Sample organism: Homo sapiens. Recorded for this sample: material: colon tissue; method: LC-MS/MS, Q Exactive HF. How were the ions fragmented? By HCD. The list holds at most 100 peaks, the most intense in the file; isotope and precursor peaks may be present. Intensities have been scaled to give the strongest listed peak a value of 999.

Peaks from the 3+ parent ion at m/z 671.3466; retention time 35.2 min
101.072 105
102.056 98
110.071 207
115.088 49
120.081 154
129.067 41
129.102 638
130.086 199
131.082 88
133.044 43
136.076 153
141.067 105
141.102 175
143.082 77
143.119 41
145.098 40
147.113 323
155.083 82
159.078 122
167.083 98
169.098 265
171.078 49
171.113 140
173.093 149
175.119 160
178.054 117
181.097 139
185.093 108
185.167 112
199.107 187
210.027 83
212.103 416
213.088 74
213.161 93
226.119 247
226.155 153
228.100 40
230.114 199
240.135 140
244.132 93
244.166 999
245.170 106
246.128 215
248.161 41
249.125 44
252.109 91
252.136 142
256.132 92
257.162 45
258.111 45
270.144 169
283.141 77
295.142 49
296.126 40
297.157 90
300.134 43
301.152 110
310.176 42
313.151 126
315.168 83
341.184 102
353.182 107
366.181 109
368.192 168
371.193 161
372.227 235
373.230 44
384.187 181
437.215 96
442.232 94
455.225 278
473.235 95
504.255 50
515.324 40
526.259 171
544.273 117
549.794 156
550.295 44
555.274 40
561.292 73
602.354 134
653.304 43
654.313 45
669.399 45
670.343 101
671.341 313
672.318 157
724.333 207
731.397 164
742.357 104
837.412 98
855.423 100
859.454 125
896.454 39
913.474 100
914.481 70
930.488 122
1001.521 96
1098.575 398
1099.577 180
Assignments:
* 147.113 = y1
* 244.166 = y2
* 515.324 = y5
* 602.354 = y6
* 731.397 = y7
* 859.454 = y8
* 930.488 = y9
* 1001.521 = y10
* 1098.575 = y11
* 549.794 = y11^2
* 159.078 = b2
* 230.114 = b3
* 301.152 = b4
* 473.235 = b6
* 544.273 = b7
* 129.102 = y1-H2O
* 130.086 = y1-NH3
* 226.155 = y2-H2O
* 913.474 = y9-NH3
* 141.067 = b2-H2O
* 212.103 = b3-H2O
* 283.141 = b4-H2O
* 384.187 = b5-H2O
* 455.225 = b6-H2O
* 526.259 = b7-H2O
* 896.454 = b11-H2O
* 131.082 = a2
* 240.135 = internal-AAP
* 252.136 = internal-APT-H2O
* 270.144 = internal-APT
* 315.168 = internal-AATA
* 341.184 = internal-TAAP
* 368.192 = internal-PAAQ
* 371.193 = internal-PTAT
* 101.072 = imm. Q
* 102.056 = imm. E
* 245.170 = y2 iso1
* 550.295 = y11^2 iso1
* 914.481 = y9-NH3 iso1
* 1099.577 = y11 iso1
Likeliest peptide: ASAATAAPTATPAAQESGTIPK (0.99)
Modifications: none
Elemental formula: C85H142N24O32
Monoisotopic mass: 2011.0222 Da
Share of listed intensity explained: 54%
Bond coverage: 14 of 21
Protein: Alkyldihydroxyacetonephosphate synthase, peroxisomal (AGPS, O00116)
Order taken from the database: A1-S2, T5-A6, P8-T11, G18-I20